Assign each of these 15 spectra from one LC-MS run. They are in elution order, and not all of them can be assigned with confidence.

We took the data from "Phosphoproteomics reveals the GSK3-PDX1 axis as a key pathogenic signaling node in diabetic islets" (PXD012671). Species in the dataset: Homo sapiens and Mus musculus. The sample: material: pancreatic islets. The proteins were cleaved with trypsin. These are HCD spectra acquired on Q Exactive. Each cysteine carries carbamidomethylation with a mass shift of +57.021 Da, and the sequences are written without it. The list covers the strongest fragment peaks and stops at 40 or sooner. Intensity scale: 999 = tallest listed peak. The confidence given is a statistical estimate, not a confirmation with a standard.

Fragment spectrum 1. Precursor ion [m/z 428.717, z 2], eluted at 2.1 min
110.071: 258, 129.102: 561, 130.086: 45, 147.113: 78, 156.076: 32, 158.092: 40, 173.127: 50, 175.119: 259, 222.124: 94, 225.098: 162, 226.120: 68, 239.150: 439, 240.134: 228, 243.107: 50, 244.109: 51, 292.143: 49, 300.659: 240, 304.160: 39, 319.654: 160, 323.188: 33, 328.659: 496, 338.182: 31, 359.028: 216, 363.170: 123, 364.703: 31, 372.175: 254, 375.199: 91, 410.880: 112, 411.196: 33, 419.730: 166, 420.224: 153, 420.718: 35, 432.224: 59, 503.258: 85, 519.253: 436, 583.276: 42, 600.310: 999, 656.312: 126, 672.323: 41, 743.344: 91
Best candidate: LSHSQER, 99%
Elemental formula: C34H57N13O13 | Cleavages seen: 6 of 6 | Species: Homo sapiens
Assigned peaks:
110.071: immonium H
158.092: y1-NH3
173.127: a2
175.119: y1
304.160: y2
319.654: y5-H2O 2+
328.659: y5 2+
338.182: b3
363.170: y6-H2O 2+
372.175: y6 2+
432.224: y3
519.253: y4
656.312: y5
743.344: y6

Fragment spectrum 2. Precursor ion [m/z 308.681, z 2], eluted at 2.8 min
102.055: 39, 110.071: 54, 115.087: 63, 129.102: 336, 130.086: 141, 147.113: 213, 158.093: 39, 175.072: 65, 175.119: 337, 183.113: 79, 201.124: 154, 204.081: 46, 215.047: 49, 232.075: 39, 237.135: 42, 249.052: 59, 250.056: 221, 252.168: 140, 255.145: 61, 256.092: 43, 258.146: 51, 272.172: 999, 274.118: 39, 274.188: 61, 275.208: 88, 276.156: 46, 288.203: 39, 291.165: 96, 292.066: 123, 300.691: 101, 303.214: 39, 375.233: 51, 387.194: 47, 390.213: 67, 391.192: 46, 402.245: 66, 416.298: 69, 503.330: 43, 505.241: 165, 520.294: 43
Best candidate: KGAAGGR, 55%
Assigned peaks:
158.093: y1-NH3
175.119: y1

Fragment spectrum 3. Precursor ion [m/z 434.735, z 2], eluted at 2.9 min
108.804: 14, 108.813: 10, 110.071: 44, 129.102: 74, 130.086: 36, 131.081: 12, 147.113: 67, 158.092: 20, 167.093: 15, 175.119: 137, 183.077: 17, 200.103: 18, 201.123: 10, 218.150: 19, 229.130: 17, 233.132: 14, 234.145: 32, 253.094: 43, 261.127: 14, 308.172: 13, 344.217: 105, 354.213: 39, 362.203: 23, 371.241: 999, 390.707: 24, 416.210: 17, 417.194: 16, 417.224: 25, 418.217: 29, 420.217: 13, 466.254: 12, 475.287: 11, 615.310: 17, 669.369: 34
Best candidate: AQGHISQK, 90%
Elemental formula: C36H61N13O12 | Cleavages seen: 4 of 7 | Species: Homo sapiens
Assigned peaks:
110.071: immonium H
129.102: y1-H2O
130.086: y1-NH3
147.113: y1
183.077: b2-NH3
200.103: b2
229.130: a3
362.203: y3
390.707: y7-NH3 2+
475.287: y4
669.369: y6

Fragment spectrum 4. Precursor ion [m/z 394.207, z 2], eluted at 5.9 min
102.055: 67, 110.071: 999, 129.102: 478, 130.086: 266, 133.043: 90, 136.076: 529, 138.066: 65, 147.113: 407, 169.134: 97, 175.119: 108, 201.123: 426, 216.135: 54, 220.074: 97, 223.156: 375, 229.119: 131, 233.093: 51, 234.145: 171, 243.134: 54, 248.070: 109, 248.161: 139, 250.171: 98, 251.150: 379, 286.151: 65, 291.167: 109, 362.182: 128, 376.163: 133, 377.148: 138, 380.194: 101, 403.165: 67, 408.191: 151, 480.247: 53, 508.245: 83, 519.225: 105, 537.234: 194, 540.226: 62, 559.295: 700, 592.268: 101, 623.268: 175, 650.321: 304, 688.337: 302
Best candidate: VEGAQQR, 80%
Assigned peaks:
102.055: immonium E
175.119: y1
201.123: a2
229.119: b2
286.151: y2-NH3
559.295: y5
688.337: y6

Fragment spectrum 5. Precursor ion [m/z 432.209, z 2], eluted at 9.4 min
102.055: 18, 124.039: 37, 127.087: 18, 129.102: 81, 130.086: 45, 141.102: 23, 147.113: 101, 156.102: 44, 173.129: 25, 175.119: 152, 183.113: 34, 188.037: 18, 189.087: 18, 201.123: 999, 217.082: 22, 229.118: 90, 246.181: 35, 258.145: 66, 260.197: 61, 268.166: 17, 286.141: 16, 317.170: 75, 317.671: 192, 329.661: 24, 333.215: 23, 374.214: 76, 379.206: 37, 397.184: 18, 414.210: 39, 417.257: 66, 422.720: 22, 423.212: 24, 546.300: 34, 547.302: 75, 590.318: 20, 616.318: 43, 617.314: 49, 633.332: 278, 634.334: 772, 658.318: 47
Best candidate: GSEQESVK, 90%
Elemental formula: C34H58N10O16 | Cleavages seen: 4 of 7
Assigned peaks:
102.055: immonium E
129.102: y1-H2O
130.086: y1-NH3
147.113: y1
246.181: y2
333.215: y3
423.212: p-H2O 2+
590.318: y5

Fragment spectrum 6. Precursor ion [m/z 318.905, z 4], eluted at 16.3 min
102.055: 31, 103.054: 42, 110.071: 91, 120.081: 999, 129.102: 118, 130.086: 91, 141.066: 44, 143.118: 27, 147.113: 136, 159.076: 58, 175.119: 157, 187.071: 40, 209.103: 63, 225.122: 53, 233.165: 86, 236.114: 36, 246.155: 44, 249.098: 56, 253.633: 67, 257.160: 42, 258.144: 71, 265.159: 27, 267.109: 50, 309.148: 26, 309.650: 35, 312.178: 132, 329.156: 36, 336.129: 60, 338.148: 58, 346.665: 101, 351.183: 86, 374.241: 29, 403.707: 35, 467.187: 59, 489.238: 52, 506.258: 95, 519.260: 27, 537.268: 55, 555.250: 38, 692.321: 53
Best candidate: EHSAFGDRPEK, 90%
Elemental formula: C54H81N17O19 | Cleavages seen: 4 of 10 | Species: Homo sapiens
Assigned peaks:
102.055: a1
110.071: immonium H
120.081: immonium F
129.102: y1-H2O
130.086: y1-NH3
141.066: int(SA-H2O)
147.113: y1
159.076: int(SA)
249.098: b2-H2O
258.144: y2-H2O
265.159: y4 2+
267.109: b2
329.156: int(GDR)
336.129: b3-H2O
351.183: y6 2+

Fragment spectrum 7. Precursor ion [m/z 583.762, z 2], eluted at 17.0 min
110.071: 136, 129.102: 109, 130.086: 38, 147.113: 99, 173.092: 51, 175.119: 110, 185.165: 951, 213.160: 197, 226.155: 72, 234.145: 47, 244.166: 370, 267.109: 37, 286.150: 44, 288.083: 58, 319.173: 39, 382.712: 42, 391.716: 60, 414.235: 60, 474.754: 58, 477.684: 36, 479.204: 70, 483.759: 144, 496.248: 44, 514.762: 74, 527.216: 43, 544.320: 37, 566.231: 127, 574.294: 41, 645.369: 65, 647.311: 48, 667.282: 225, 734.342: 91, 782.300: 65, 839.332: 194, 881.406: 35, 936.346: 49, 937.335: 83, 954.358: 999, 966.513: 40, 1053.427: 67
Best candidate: GNNFSGQEASR, 90%
Elemental formula: C46H71N17O19 | Cleavages seen: 4 of 10 | Species: Homo sapiens
Assigned peaks:
175.119: y1
647.311: y6
734.342: y7
881.406: y8

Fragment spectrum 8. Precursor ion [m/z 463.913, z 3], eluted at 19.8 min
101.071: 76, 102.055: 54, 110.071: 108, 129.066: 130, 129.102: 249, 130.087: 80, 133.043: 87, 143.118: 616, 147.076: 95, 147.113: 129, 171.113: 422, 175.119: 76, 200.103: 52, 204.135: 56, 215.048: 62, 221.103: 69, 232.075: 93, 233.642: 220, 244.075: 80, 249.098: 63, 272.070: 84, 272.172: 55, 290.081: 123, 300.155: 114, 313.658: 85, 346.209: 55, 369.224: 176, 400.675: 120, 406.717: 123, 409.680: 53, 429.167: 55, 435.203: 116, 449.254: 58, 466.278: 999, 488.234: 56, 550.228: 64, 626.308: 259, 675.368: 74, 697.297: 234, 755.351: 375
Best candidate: EHGTHQQLLAQK, 90%
Elemental formula: C59H96N20O19 | Cleavages seen: 3 of 11
Assigned peaks:
101.071: immonium Q
102.055: a1
110.071: immonium H
129.102: y1-H2O
130.087: y1-NH3
147.113: y1
249.098: b2-H2O
346.209: y3
400.675: b7-H2O 2+
409.680: b7 2+

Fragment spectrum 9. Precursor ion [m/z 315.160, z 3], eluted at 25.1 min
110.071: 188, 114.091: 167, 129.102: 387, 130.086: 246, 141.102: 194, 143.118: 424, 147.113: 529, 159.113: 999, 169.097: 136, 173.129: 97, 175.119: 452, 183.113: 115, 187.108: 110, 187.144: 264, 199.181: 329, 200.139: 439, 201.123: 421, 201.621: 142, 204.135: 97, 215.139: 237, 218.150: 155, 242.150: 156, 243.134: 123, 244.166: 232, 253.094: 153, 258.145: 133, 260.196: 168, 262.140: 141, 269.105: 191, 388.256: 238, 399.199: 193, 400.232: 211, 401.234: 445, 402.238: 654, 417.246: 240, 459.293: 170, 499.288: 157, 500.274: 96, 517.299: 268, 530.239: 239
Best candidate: SVNIMHDK, 99%
Elemental formula: C39H66N12O13S | Cleavages seen: 5 of 7 | Species: Homo sapiens
Assigned peaks:
110.071: immonium H
129.102: y1-H2O
130.086: y1-NH3
147.113: y1
159.113: a2
169.097: b2-H2O
187.108: b2
262.140: y2
399.199: y3
530.239: y4

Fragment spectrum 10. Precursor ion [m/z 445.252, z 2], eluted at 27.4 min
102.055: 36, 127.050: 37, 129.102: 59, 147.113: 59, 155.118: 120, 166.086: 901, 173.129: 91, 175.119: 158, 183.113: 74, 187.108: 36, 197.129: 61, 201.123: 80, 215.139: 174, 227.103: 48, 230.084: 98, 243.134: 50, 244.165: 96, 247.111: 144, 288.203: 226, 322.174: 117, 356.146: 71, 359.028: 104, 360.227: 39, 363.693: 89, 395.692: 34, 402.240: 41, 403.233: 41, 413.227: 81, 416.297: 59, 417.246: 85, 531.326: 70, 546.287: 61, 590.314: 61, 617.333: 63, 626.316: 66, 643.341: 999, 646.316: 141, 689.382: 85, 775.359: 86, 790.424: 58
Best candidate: VTVTEGGVK, 90%
Elemental formula: C38H68N10O14 | Cleavages seen: 5 of 8 | Species: Homo sapiens
Assigned peaks:
102.055: immonium E
129.102: y1-H2O
147.113: y1
173.129: a2
183.113: b2-H2O
201.123: b2
360.227: y4
590.314: y6
626.316: b7-H2O
689.382: y7
790.424: y8

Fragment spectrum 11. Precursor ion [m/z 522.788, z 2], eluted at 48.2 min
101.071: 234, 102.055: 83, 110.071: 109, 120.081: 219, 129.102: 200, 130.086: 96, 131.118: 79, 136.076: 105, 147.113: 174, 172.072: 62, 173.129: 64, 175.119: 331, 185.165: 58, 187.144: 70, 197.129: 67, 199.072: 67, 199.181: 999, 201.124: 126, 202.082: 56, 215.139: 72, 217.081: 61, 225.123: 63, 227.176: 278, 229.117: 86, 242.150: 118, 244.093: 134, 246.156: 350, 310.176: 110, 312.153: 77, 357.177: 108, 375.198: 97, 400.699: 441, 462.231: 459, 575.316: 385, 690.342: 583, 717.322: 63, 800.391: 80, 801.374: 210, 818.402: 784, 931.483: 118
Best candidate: LLQDISEAR, 99%
Elemental formula: C44H77N13O16 | Cleavages seen: 8 of 8 | Species: Homo sapiens
Assigned peaks:
101.071: immonium Q
102.055: immonium E
173.129: int(IS-CO)
175.119: y1
199.072: int(SE-H2O)
199.181: a2
201.124: int(IS)
217.081: int(SE)
227.176: b2
229.117: int(DI)
242.150: int(LQ)
244.093: int(QD)
246.156: y2
357.177: int(LQD)
375.198: y3
400.699: y7-H2O 2+
462.231: y4
575.316: y5
690.342: y6
800.391: y7-H2O
801.374: y7-NH3
818.402: y7
931.483: y8

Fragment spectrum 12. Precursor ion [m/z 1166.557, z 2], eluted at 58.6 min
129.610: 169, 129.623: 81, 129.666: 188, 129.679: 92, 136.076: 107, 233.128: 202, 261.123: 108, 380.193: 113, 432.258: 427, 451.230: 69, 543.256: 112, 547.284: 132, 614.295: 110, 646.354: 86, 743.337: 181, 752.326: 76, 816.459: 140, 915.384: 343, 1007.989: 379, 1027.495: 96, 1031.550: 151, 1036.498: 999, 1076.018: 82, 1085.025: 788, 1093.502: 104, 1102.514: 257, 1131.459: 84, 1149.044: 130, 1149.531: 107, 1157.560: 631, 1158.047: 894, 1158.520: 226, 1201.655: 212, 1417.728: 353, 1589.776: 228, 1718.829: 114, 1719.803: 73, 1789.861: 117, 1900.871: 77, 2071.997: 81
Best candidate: YPGPQAEGDSEGLSQGLVDREK, 99%
Elemental formula: C98H154N28O38 | Cleavages seen: 14 of 21 | Species: Homo sapiens
Assigned peaks:
136.076: immonium Y
233.128: a2
261.123: b2
380.193: int(PGPQ)
432.258: y3
451.230: int(PGPQA)
543.256: b5
547.284: y4
614.295: b6
646.354: y5
743.337: b7
816.459: y7
915.384: b9
1007.989: y19 2+
1027.495: y20-H2O 2+
1031.550: y9
1036.498: y20 2+
1076.018: y21-H2O 2+
1085.025: y21 2+
1093.502: b21 2+
1131.459: b11
1157.560: p-H2O 2+
1158.047: p-NH3 2+
1201.655: y11
1417.728: y13
1589.776: y15
1718.829: y16
1789.861: y17
1900.871: b19
2071.997: y20

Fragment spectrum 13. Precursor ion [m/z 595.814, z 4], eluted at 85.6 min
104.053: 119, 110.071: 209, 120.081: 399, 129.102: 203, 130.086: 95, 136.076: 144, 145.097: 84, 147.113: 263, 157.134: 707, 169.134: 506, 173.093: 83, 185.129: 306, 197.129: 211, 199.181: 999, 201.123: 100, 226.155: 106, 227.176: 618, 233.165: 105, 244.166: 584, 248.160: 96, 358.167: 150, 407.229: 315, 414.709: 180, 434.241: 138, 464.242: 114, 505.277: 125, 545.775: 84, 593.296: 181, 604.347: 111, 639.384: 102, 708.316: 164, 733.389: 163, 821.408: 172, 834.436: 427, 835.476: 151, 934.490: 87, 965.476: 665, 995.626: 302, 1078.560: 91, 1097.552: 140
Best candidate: ALATPGHTQGHLVYLLDGEPYK, 85%
Elemental formula: C109H166N28O32 | Cleavages seen: 8 of 21
Assigned peaks:
110.071: immonium H
129.102: y1-H2O
130.086: y1-NH3
136.076: immonium Y
147.113: y1
157.134: a2
185.129: b2
407.229: y3
593.296: y5
708.316: y6
821.408: y7
934.490: b10
1097.552: y9

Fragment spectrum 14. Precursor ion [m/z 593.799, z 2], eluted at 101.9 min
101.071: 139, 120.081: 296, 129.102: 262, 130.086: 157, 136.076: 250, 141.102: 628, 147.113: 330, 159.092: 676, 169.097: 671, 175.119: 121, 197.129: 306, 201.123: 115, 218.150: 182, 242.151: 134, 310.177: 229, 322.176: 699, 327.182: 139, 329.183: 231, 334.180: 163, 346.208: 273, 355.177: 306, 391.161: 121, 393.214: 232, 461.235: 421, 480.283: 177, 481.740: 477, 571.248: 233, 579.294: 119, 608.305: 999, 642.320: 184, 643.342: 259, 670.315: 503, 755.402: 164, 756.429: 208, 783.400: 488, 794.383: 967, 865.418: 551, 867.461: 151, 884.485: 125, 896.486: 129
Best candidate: [Gln->pyro-Glu]-QLPAWFDQAK, 99%
Elemental formula: C57H79N13O15 | Cleavages seen: 8 of 9 | Species: Homo sapiens
Assigned peaks:
101.071: immonium Q
120.081: immonium F
129.102: y1-H2O
130.086: y1-NH3
141.102: int(PA-CO)
147.113: y1
159.092: immonium W
169.097: int(PA)
197.129: a2
201.123: y2-NH3
218.150: y2
322.176: b3
329.183: y3-NH3
346.208: y3
355.177: int(PAW)
391.161: int(FDQ)
393.214: b4
461.235: y4
481.740: y8 2+
579.294: b5
608.305: y5
794.383: y6
865.418: y7

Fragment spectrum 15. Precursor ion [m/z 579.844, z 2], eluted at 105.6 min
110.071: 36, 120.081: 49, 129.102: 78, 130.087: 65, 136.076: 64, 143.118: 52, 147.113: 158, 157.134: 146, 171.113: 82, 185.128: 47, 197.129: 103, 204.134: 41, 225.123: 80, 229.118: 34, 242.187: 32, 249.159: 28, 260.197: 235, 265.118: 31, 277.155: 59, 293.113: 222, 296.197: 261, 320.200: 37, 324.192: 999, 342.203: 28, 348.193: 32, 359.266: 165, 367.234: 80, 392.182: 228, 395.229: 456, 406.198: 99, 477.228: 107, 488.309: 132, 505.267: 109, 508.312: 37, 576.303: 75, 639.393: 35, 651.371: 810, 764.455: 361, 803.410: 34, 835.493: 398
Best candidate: [Gln->pyro-Glu]-QLVAIYEVLK, 99%
Elemental formula: C56H91N11O15 | Cleavages seen: 8 of 9
Assigned peaks:
129.102: y1-H2O
130.087: y1-NH3
136.076: immonium Y
143.118: int(VA-CO)
147.113: y1
157.134: int(AI-CO)
171.113: int(VA)
185.128: int(AI)
197.129: a2
225.123: b2
229.118: int(EV)
242.187: y2-H2O
249.159: int(IY-CO)
260.197: y2
265.118: int(YE-CO)
277.155: int(IY)
293.113: int(YE)
296.197: a3
324.192: b3
342.203: int(EVL)
348.193: int(AIY)
359.266: y3
367.234: a4
392.182: int(YEV)
395.229: b4
406.198: int(IYE)
488.309: y4
505.267: int(IYEV)
508.312: b5
651.371: y5
764.455: y6
835.493: y7